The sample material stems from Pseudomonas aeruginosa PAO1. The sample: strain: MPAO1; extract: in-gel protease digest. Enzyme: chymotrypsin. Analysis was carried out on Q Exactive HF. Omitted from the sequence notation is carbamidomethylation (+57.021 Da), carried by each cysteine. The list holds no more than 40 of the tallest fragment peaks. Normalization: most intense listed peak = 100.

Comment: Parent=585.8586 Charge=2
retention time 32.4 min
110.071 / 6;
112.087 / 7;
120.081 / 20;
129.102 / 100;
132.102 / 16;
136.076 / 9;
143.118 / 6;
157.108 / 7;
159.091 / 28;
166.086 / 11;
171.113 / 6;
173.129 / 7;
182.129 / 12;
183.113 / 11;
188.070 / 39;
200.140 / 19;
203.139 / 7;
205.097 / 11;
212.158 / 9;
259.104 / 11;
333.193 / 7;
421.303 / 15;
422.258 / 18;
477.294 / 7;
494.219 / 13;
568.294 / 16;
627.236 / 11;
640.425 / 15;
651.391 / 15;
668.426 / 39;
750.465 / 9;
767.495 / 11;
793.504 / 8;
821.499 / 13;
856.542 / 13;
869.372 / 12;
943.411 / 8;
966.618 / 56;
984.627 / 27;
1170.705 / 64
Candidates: {"RRLIEVAKW": "99%"}
Molecular formula: C54H91N17O12
Mass error: -0.6 ppm
Explained intensity: 38%
Bonds covered: 4 of 8
Taxon: Pseudomonas aeruginosa
Precursor neutral mass: 1169.703 Da
Fragment assignments:
m/z 112.087: imm(R-NH3)
m/z 159.091: imm(W)
m/z 205.097: y1
m/z 333.193: y2
m/z 640.425: a5
m/z 651.391: b5-NH3
m/z 668.426: b5
m/z 750.465: b6-NH3
m/z 767.495: b6
m/z 821.499: b7-NH3
m/z 966.618: b8
m/z 1170.705: precursor